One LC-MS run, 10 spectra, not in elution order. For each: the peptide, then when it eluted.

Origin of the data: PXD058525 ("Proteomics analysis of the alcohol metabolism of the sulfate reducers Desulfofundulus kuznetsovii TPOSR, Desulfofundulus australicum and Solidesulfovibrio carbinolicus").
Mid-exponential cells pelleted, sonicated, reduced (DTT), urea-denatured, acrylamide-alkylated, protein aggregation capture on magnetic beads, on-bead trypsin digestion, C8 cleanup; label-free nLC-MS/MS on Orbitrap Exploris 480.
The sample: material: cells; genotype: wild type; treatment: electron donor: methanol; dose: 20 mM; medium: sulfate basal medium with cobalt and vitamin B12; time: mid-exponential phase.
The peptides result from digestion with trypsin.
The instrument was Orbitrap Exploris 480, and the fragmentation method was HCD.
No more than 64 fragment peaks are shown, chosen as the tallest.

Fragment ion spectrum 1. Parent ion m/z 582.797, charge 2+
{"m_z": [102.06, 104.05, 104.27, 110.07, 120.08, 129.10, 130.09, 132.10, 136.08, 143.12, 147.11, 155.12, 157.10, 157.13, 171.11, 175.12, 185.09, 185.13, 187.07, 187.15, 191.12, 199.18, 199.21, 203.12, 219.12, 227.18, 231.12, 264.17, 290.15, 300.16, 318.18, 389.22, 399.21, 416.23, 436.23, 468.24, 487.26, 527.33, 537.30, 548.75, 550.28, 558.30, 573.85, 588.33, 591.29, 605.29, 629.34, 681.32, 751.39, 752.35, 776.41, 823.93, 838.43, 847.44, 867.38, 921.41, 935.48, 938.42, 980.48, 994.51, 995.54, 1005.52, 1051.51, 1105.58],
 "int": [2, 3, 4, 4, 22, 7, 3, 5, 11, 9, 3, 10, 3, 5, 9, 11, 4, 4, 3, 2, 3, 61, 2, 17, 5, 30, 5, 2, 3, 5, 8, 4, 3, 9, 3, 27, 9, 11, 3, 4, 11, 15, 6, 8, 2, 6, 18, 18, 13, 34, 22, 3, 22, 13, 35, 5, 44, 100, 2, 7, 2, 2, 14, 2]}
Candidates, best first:
* LLADAMNNFR (very high)
Peak assignments: {"y8": 938.42, "a2": 199.18, "y7": 867.38, "y6": 752.35, "b2": 227.18, "Imm-F": 120.08, "y5": 681.32, "y9": 1051.51, "y4": 550.28, "y1": 175.12, "LA-CO internal": 157.13, "LAD internal": 300.16, "LA internal": 185.13, "Imm-M": 104.05, "AD internal": 187.07, "y3": 436.23}
RT: 28.6 min

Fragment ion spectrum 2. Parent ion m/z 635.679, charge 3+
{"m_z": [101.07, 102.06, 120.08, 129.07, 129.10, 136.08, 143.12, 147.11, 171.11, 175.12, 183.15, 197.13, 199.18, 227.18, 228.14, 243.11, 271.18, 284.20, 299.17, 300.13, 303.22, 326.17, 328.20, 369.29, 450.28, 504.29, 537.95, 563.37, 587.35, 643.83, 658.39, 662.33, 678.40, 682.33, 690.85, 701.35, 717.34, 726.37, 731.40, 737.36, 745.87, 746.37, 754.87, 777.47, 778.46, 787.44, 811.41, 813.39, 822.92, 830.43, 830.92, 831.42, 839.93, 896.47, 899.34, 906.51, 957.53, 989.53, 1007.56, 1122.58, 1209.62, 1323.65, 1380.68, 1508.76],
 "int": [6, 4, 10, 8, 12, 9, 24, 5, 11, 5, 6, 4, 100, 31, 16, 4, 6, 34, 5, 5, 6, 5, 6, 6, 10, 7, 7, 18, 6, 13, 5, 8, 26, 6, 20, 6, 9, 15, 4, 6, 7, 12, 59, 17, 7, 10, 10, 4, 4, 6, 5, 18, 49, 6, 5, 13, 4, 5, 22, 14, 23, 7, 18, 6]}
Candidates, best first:
* IIGIGAGNSDTEVDIFRK (very high)
Peak assignments: {"a2": 199.18, "y14^2": 754.87, "y16^2": 839.93, "b3": 284.20, "b2": 227.18, "y5": 678.40, "IG-CO internal": 143.12, "y10": 1209.62, "y8": 1007.56, "y12^2": 690.85, "y16-NH3^2": 831.42, "y4": 563.37, "y12": 1380.68, "y6": 777.47, "GIG internal": 228.14, "y13^2": 726.37, "y9": 1122.58, "y7": 906.51, "y1-H2O": 129.10, "y14-NH3^2": 746.37, "IG internal": 171.11, "y3": 450.28, "Imm-F": 120.08, "y15^2": 811.41, "y11^2": 662.33, "GA internal": 129.07, "y11": 1323.65, "y14-H2O^2": 745.87, "y8^2": 504.29, "y17^2": 896.47, "y12-NH3^2": 682.33, "y14": 1508.76, "y2": 303.22, "GA-CO internal": 101.07, "y16-H2O^2": 830.92, "y8-H2O": 989.53, "GIGA internal": 299.17, "y1": 147.11, "GAGN internal": 300.13, "Imm-E": 102.06, "AGN internal": 243.11}
RT: 30.9 min

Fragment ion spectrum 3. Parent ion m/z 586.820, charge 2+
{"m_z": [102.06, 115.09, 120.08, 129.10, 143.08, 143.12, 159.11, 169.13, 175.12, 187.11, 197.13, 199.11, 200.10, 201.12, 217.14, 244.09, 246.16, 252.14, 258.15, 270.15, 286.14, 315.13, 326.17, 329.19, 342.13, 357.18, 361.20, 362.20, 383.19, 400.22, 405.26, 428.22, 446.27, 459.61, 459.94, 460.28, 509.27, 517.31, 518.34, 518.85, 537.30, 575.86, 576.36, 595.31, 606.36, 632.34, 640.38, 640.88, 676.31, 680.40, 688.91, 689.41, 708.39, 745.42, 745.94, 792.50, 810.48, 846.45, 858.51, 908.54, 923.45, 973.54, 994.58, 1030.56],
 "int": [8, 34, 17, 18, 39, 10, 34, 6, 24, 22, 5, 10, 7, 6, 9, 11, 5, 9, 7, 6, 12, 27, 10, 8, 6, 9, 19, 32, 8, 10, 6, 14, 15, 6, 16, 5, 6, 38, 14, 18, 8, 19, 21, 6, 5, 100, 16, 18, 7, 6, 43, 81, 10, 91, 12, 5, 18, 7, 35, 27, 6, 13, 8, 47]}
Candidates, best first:
* AAGDLLDASLAR (very high)
Peak assignments: {"y6": 632.34, "y7": 745.42, "y10": 1030.56, "b2": 143.08, "y5": 517.31, "y8": 858.51, "a2": 115.09, "b4": 315.13, "y1": 175.12, "y4": 446.27, "b5": 428.22, "y9": 973.54, "GDL internal": 286.14, "AGD internal": 244.09, "a5": 400.22, "AGDL internal": 357.18, "b3": 200.10, "SL internal": 201.12, "y2": 246.16}
RT: 28.7 min

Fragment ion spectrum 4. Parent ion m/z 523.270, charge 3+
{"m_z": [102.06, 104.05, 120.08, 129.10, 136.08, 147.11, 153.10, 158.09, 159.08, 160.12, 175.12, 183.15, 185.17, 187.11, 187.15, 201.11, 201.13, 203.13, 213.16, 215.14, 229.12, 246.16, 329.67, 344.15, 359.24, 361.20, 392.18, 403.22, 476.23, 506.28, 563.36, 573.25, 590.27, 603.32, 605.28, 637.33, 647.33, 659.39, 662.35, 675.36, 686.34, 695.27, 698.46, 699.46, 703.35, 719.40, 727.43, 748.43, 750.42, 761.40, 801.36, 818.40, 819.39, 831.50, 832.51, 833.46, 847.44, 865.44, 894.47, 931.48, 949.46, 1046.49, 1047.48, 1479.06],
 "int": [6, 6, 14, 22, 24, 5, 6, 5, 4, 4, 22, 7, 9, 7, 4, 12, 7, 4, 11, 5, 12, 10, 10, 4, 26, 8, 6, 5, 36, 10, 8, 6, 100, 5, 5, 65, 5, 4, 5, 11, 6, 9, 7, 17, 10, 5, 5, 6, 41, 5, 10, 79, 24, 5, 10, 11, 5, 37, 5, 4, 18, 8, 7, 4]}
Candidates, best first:
* RGFDNLDLDYLAR (very high)
Peak assignments: {"b5": 590.27, "y5": 637.33, "y6": 750.42, "y7": 865.44, "b4": 476.23, "y3": 359.24, "Imm-Y": 136.08, "y1": 175.12, "Imm-F": 120.08, "LD internal": 229.12, "a6": 675.36, "b7-NH3": 801.36, "b6": 703.35, "y2": 246.16, "b9": 1046.49, "b3": 361.20, "LDY internal": 392.18, "y1-NH3": 158.09}
RT: 32.9 min

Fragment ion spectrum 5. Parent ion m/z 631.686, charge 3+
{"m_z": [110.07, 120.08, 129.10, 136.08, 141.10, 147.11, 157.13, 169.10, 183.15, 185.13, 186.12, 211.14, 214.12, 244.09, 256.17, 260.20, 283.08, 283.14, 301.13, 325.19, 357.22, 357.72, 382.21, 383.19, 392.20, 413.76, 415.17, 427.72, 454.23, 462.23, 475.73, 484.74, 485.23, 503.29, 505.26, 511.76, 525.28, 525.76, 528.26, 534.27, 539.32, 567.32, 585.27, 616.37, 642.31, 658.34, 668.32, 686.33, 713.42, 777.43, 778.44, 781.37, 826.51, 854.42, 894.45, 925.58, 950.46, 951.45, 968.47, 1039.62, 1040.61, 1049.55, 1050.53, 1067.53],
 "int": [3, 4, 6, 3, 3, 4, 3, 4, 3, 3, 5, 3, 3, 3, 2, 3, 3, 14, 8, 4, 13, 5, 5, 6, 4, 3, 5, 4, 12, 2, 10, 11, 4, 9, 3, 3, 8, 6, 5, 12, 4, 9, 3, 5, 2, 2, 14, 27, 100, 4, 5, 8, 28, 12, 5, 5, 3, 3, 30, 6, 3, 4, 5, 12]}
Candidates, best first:
* YHNLGTPANVLPLNELK (very high)
Peak assignments: {"y6": 713.42, "b9": 968.47, "y7": 826.51, "b6": 686.33, "b6-H2O": 668.32, "PAN internal": 283.14, "y6^2": 357.22, "b10": 1067.53, "PLNE internal": 454.23, "b8": 854.42, "b10^2": 534.27, "b9^2": 484.74, "b9-H2O^2": 475.73, "PLNEL internal": 567.32, "y4": 503.29, "b2": 301.13, "b7-H2O^2": 383.19, "y1-H2O": 129.10, "b10-NH3^2": 525.76, "y9": 1039.62, "y8": 925.58, "b3": 415.17, "b4": 528.26, "y5": 616.37, "NV-CO internal": 186.12, "PANV internal": 382.21, "PA internal": 169.10, "y1": 147.11, "PLN internal": 325.19, "b8^2": 427.72, "b7^2": 392.20, "Imm-Y": 136.08, "NE internal": 244.09, "y7^2": 413.76, "y2": 260.20, "LP internal": 211.14, "b5": 585.27, "Imm-H": 110.07, "b9-H2O": 950.46, "LP-CO internal": 183.15, "NV internal": 214.12, "PA-CO internal": 141.10, "a6": 658.34}
RT: 30.5 min

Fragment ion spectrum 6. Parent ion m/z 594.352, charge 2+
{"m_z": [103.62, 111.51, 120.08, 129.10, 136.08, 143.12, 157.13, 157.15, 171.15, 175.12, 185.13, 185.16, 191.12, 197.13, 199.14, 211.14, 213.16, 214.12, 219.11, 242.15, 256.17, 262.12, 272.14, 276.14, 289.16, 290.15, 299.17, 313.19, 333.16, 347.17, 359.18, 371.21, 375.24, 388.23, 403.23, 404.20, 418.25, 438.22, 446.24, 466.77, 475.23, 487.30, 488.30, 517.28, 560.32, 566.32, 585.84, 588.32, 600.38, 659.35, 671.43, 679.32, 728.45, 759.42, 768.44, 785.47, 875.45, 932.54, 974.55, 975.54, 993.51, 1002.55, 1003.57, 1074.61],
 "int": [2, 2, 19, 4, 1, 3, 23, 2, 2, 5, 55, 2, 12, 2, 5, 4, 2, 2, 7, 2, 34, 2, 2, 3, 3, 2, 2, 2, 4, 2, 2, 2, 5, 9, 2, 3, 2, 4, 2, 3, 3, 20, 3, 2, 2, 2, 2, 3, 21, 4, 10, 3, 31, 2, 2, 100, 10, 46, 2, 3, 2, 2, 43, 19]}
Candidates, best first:
* IAAFGGAIVVNR (very high)
Peak assignments: {"y8": 785.47, "b2": 185.13, "y9": 932.54, "y10": 1003.57, "b3": 256.17, "y7": 728.45, "a2": 157.13, "y5": 600.38, "y4": 487.30, "y11": 1074.61, "Imm-F": 120.08, "AF-CO internal": 191.12, "y6": 671.43, "y3": 388.23, "AF internal": 219.11, "a4": 375.24, "y1": 175.12, "VV internal": 199.14, "AFGG internal": 333.16, "y2": 289.16, "b7": 588.32, "y9^2": 466.77, "AFG internal": 276.14, "b6": 517.28, "VVN internal": 313.19, "AAF internal": 290.15, "VN internal": 214.12, "AAFG internal": 347.17, "y2-NH3": 272.14, "FGG internal": 262.12, "IV-CO internal": 185.16, "GGAI internal": 299.17, "a7": 560.32, "GAI internal": 242.15, "VV-CO internal": 171.15, "y8-NH3": 768.44, "b4": 403.23, "y3-NH3": 371.21, "IV internal": 213.16, "parent-NH3^2": 585.84}
RT: 28.2 min

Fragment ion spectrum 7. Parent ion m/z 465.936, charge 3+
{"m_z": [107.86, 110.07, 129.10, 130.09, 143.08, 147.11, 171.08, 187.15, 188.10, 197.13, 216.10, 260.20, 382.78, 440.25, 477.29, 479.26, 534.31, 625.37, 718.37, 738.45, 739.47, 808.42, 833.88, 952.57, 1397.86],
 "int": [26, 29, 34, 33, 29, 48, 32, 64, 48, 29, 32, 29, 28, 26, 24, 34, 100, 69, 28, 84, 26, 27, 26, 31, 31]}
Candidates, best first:
* NTLDTILHEVLK (very high)
Peak assignments: {"y9^2": 534.31, "y6": 738.45, "y5": 625.37, "y1": 147.11, "a2": 188.10, "LHEV internal": 479.26, "y1-H2O": 129.10, "y1-NH3": 130.09, "b2": 216.10, "y8": 952.57, "Imm-H": 110.07, "y2": 260.20}
RT: 44.3 min

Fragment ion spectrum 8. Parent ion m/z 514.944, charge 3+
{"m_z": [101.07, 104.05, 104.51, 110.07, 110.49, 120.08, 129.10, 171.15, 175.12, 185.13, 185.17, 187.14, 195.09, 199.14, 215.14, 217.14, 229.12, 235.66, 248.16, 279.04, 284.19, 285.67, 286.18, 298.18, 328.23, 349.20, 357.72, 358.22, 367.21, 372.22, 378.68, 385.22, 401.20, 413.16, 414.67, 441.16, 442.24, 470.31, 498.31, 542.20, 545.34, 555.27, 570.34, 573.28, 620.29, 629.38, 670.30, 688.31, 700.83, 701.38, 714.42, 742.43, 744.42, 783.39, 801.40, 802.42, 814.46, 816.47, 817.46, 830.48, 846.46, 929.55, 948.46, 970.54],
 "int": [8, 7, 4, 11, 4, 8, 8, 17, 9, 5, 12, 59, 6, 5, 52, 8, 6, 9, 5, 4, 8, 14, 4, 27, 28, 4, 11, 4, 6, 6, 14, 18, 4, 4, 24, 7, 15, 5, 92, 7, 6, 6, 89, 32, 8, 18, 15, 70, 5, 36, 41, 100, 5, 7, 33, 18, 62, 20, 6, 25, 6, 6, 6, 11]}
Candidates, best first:
* LRDLPFLDMGHTK (very high)
Peak assignments: {"b6": 742.43, "b4": 498.31, "y6": 688.31, "y7": 801.40, "y5": 573.28, "b5^2": 298.18, "b3": 385.22, "y4": 442.24, "y6-H2O": 670.30, "b8": 970.54, "Imm-H": 110.07, "y1-H2O": 129.10, "Imm-F": 120.08, "Imm-M": 104.05, "DMGH internal": 441.16, "y7-H2O": 783.39, "GH internal": 195.09, "y5-H2O": 555.27, "y8": 948.46, "b3-H2O": 367.21, "y2": 248.16, "a4": 470.31, "LPF internal": 358.22, "y7^2": 401.20}
RT: 29.4 min

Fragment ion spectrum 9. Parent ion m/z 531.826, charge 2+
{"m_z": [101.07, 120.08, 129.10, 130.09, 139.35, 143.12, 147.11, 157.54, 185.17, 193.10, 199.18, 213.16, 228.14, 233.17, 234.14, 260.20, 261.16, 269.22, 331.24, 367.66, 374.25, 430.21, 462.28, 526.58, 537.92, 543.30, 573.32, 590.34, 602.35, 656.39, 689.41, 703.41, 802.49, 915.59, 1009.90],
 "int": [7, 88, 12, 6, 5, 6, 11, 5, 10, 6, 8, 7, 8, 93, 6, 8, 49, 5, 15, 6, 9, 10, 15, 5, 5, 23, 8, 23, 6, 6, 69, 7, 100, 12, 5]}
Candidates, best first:
* FLIVQMAIK (very high)
Peak assignments: {"y7": 802.49, "a2": 233.17, "Imm-F": 120.08, "y6": 689.41, "b2": 261.16, "y5": 590.34, "y4": 462.28, "y3": 331.24, "y8": 915.59, "y1-H2O": 129.10, "y1": 147.11, "IV-CO internal": 185.17, "VQMA internal": 430.21, "b3": 374.25, "VQ internal": 228.14, "y2": 260.20, "y5-NH3": 573.32, "IV internal": 213.16, "Imm-Q": 101.07, "y1-NH3": 130.09}
RT: 35.9 min

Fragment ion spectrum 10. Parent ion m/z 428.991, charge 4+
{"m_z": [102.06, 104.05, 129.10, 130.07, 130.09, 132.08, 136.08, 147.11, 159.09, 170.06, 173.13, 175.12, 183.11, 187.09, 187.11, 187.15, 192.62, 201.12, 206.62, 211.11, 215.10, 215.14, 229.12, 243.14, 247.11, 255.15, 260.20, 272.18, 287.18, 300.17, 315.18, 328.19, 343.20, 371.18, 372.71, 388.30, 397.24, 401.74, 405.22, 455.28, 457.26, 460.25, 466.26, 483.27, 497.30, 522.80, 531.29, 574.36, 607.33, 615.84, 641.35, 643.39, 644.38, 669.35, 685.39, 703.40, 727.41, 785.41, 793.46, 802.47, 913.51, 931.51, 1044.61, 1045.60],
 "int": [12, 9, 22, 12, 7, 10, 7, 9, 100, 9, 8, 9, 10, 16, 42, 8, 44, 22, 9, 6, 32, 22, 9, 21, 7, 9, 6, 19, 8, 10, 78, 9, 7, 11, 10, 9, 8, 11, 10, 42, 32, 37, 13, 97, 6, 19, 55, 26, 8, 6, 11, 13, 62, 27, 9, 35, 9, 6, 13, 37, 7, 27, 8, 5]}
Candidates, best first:
* RGTPAWLEVEGEKLK (very high)
Peak assignments: {"Imm-W": 159.09, "b5": 483.27, "b3": 315.18, "a5": 455.28, "y7": 802.47, "y6": 703.40, "y8-H2O^2": 457.26, "y8": 931.51, "b6": 669.35, "y5": 574.36, "LE-CO internal": 215.14, "EV-CO internal": 201.12, "y1-H2O": 129.10, "LE internal": 243.14, "y9^2": 522.80, "WL-CO internal": 272.18, "y8^2": 466.26, "Imm-E": 102.06, "y7^2": 401.74, "a6": 641.35, "WL internal": 300.17, "y3": 388.30, "y1": 147.11, "b4^2": 206.62, "EV internal": 229.12, "y6-H2O": 685.39, "y10-NH3^2": 607.33, "a3": 287.18, "y9": 1044.61, "y8-H2O": 913.51, "y1-NH3": 130.09, "y6-H2O^2": 343.20, "y10^2": 615.84, "y2": 260.20, "EV-H2O internal": 211.11}
RT: 26.3 min